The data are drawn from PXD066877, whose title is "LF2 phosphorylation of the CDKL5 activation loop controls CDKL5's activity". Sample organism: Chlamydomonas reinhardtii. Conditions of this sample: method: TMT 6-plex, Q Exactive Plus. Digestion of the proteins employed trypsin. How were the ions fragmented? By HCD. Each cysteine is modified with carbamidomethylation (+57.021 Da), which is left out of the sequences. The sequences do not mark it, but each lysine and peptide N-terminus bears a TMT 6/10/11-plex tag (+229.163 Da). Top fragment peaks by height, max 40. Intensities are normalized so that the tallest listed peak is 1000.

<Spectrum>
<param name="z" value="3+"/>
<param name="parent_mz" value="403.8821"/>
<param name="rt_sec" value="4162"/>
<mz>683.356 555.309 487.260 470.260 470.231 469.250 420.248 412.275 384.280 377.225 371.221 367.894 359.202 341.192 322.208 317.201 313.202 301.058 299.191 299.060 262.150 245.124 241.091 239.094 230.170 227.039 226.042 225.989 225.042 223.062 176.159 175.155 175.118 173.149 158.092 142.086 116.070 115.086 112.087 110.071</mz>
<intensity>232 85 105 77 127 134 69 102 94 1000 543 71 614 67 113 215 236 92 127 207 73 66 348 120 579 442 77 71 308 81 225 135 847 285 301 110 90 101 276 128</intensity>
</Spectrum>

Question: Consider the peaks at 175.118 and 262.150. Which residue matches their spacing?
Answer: The distance between the peaks is 87.032, which fits the residue mass of serine (S), 87.032.

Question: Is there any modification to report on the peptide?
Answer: Yes. Modification list: phosphorylation on S1.

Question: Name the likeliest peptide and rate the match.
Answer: S(+79.97)LGRQPSR (very strong)

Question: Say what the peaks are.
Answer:
112.09: immonium R-NH3
158.09: y1-NH3
175.12: y1
230.17: tag ion
245.12: y2-NH3
262.15: y2
313.20: b4-H3PO4(2+)
341.19: y3-H2O
359.20: y3
371.22: p-H3PO4(3+)
377.23: b5-H3PO4(2+)
412.28: b2-H3PO4
469.25: y4-H2O
470.23: y4-NH3
487.26: y4
683.36: y6-NH3

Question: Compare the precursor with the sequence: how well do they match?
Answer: Expected m/z 403.8816; deviation +1.2 ppm.